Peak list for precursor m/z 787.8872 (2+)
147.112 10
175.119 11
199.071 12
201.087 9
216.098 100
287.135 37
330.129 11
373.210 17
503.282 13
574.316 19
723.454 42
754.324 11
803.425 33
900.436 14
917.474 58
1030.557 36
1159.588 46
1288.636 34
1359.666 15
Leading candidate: TNAEELNTQANEIK
Probability: 0.99
Modified residues: none
Elemental formula: C64H107N19O27
Monoisotopic mass: 1573.7584 Da
Mass error: +0.9 ppm
Matched intensity: 87%
Bonds covered: 9 of 13
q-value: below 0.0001
Organism: Solanum lycopersicum
Measured neutral mass: 1573.760 Da
Fragment assignments: 147.112 y_1, 199.071 b_2-NH3, 201.087 int(AE), 216.098 b_2, 287.135 b_3, 330.129 int(AEE), 503.282 y_4, 574.316 y_5, 754.324 b_7-H2O, 803.425 y_7, 900.436 y_8-NH3, 917.474 y_8, 1030.557 y_9, 1159.588 y_10, 1288.636 y_11, 1359.666 y_12

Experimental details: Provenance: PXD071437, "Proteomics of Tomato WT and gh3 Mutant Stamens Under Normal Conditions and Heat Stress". Material from Solanum lycopersicum was analysed. Recorded for this sample: strain: Micro-Tom; material: stamens from 10 mm floral buds. Digested with trypsin. Acquisition was done on Q Exactive.